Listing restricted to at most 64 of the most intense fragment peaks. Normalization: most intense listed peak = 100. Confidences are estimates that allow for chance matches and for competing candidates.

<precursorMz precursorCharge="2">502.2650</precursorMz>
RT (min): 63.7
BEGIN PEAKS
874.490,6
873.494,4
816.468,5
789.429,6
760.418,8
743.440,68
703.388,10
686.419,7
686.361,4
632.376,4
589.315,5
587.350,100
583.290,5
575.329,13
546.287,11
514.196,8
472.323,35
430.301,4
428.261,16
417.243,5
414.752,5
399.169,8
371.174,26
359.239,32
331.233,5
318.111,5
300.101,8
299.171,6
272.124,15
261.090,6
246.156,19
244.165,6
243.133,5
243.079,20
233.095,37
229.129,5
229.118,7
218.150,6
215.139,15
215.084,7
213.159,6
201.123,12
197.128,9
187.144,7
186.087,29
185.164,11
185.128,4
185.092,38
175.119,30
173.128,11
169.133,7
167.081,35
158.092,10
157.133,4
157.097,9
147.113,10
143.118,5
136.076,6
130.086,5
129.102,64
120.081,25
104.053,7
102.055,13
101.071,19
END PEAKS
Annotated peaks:
- 102.055: a1+
- 104.053: immonium M
- 129.102: int GV-CO
- 157.097: int GV
- 157.133: int IA-CO
- 158.092: y1-NH3+
- 175.119: y1+
- 185.128: int IA
- 201.123: int DI-CO
- 229.118: int DI
- 229.129: y2-NH3+
- 233.095: a2+
- 243.079: b2-H2O+
- 246.156: y2+
- 261.090: b2+
- 272.124: int GVD
- 300.101: b3-H2O+
- 318.111: b3+
- 359.239: y3+
- 399.169: b4-H2O+
- 472.323: y4+
- 514.196: b5-H2O+
- 587.350: y5+
- 686.419: y6+
- 743.440: y7+
Leading candidate: EMGVDIIAR
Est. probability: 0.99
Not ruled out: -
Mods: none
Chemical formula: C42H74N12O14S
Calculated mass: 1002.5168 Da
Error: -1.4 ppm
Matched intensity: 57%
Backbone bonds with an ion: 7 of 8
Stretches of unproven order: E1-M2

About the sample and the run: Species: Homo sapiens. Conditions of this sample: method: strong cation exchange fractionation; extract: strong cation exchange peptide fraction; fraction: SCX fraction 4. Digestion was done with trypsin. Fragmentation technique: HCD.